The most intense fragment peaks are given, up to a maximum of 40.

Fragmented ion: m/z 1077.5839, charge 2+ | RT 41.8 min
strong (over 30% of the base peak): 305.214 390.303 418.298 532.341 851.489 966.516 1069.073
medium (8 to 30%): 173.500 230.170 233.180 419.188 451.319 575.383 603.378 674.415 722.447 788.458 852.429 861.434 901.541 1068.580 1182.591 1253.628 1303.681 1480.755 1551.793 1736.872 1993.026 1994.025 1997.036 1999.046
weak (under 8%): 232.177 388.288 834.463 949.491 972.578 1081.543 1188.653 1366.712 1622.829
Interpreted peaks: {"305.214": "tag ion", "390.303": "a1", "418.298": "b1", "451.319": "y1", "532.341": "b2", "575.383": "a3", "603.378": "b3", "674.415": "b4", "722.447": "y3", "788.458": "b5", "834.463": "y4-NH3", "851.489": "y4", "852.429": "b13²⁺", "901.541": "b6", "949.491": "y5-NH3", "966.516": "y5", "972.578": "b7", "1068.580": "parent-H2O²⁺", "1069.073": "parent-NH3²⁺", "1081.543": "y6", "1182.591": "y7", "1188.653": "b9", "1253.628": "y8", "1303.681": "b10", "1366.712": "y9", "1480.755": "y10", "1551.793": "y11", "1622.829": "y12", "1736.872": "y13"}
Peptide candidates:
1. [TMTpro]-INAANIATDDERDK[TMTpro] | 99%
Calculated mass: 2153.1574 Da | Backbone bonds with an ion: 12 of 13 | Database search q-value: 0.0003 | Source protein: Sodium/potassium-transporting ATPase subunit beta-2 (Atp1b2, P13638) | Position in protein: 263-276 | Taxon: Rattus norvegicus | Neutral mass: 2153.153 Da

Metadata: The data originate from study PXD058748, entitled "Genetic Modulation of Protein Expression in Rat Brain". Sample: Rattus norvegicus. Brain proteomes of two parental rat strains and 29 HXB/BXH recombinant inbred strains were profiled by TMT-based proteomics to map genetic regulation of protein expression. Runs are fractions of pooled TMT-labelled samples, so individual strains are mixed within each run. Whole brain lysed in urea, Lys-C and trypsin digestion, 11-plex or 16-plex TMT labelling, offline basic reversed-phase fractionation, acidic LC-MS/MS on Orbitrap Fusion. Sample conditions: material: whole brain. The proteins underwent trypsin digestion. MS/MS on Orbitrap Fusion, fragmentation by HCD.